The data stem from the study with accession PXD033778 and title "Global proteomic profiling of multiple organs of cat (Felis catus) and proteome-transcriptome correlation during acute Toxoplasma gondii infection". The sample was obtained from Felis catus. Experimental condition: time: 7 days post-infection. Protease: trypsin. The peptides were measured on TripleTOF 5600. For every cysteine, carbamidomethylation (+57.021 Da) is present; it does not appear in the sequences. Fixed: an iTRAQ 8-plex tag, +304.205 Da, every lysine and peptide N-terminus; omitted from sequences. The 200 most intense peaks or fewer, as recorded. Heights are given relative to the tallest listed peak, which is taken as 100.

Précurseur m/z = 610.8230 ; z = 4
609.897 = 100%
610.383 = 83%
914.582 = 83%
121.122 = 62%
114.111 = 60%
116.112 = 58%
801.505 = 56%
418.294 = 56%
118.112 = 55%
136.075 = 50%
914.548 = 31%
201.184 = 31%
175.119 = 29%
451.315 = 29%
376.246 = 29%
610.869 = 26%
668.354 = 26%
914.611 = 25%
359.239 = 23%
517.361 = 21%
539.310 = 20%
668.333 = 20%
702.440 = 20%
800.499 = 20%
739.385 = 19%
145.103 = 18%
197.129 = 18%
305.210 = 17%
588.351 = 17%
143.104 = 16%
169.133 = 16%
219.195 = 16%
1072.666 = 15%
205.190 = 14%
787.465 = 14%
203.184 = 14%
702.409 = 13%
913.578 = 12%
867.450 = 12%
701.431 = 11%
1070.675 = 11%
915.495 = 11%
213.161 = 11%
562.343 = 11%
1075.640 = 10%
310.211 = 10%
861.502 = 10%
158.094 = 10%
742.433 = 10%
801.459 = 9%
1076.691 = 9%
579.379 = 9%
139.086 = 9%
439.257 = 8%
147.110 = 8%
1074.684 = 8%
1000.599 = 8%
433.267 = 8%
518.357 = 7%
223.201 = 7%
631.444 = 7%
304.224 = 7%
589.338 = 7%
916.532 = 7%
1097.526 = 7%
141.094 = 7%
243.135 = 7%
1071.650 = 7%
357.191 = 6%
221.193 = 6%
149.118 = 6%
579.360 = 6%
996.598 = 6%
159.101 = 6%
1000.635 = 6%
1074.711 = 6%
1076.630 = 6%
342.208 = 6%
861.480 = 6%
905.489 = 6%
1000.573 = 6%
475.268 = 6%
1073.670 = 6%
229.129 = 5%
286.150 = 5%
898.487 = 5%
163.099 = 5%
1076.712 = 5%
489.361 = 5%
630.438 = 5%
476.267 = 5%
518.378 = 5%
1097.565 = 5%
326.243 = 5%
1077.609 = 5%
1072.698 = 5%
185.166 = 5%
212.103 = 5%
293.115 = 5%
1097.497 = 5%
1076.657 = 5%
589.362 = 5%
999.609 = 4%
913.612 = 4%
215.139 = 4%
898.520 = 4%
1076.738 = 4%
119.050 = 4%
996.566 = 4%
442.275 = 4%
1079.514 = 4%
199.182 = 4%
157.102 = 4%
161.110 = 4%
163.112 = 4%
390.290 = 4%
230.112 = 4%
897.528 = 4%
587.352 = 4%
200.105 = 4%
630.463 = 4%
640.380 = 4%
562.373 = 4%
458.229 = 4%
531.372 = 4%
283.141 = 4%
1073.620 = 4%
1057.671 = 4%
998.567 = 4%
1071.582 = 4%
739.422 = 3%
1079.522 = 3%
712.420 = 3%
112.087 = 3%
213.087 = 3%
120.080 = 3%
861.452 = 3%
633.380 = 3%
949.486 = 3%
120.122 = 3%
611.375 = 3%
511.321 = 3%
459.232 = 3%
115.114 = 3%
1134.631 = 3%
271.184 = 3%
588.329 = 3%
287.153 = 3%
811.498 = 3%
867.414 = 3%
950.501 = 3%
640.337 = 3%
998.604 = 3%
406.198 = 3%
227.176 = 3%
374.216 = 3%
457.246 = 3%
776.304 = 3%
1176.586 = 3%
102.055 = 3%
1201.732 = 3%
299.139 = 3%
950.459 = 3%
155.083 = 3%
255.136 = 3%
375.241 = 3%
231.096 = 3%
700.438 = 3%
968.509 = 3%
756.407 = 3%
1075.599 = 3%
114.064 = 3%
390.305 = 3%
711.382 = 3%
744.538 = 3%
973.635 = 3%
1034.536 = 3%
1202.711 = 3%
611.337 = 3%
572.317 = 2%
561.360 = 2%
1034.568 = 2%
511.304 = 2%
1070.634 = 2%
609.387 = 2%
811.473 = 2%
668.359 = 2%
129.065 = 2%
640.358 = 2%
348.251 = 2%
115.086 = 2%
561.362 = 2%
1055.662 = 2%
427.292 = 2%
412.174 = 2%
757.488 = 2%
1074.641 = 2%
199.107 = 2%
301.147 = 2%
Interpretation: AYEAQTEPVLEYYQK
Confidence: 99%
Formula: C98[13C]14H170N24[15N]2O34
Theoretical neutral mass: 2439.2783 Da
Protein match: GTP:AMP phosphotransferase AK3, mitochondrial (AK3, A0ABI7WSE2)
Protein's organism: Felis catus
Identified fragments: imm(E) (102.055) | tag reporter (114.111) | tag reporter (115.114) | tag reporter (116.112) | tag reporter (118.112) | tag reporter (120.122) | tag reporter (121.122) | imm(Y) (136.075) | whole tag (305.210) | a1 (348.251) | b1 (376.246) | y1 (451.315) | a2 (511.321) | b2 (539.310) | y2-H2O (561.362) | y2-NH3 (562.343) | y2 (579.379) | a3 (640.358) | b3 (668.354) | b4 (739.385) | y3 (742.433) | b5 (867.450) | y4 (905.489) | b6 (968.509) | y5 (1034.536) | b7-H2O (1079.522) | b7 (1097.526) | b8-H2O (1176.586)